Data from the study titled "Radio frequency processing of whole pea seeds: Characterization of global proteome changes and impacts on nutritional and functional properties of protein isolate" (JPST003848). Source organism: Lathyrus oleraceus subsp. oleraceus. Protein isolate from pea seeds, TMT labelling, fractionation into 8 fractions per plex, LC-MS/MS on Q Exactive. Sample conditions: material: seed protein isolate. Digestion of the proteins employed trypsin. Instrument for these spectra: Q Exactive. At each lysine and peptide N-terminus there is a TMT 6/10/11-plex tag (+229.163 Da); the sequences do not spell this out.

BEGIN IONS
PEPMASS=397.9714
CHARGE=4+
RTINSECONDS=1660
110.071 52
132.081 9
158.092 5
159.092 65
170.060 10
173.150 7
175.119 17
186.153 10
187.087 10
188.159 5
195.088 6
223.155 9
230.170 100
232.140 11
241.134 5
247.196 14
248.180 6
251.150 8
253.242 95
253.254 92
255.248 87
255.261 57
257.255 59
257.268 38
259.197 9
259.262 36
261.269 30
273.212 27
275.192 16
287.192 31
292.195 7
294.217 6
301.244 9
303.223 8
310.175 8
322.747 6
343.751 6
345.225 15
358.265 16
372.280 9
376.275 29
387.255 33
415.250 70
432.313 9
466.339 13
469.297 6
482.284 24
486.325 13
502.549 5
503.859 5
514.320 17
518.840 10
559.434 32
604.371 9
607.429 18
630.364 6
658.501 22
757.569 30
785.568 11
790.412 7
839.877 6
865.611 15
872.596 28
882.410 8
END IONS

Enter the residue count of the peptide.
Residue count: 12.

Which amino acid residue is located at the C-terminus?
Arginine, symbol R.

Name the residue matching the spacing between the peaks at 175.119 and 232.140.
The observed gap, 57.021, agrees with the residue mass of glycine (G), 57.021.

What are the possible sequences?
{"GQVWVNGHHIGR": "almost certain, 99%"}

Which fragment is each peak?
230.170 = cleaved tag, 415.250 = b2, 159.092 = imm(W), 110.071 = imm(H), 387.255 = a2, 287.192 = b1, 482.284 = y4, 514.320 = b3, 175.119 = y1, 345.225 = y3, 486.325 = a3, 232.140 = y2, 259.197 = a1, 310.175 = y5++, 790.412 = y7, 158.092 = y1-NH3

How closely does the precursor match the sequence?
The error is -1.3 ppm relative to the theoretical m/z of 397.9719.

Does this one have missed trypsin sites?
No missed cleavages.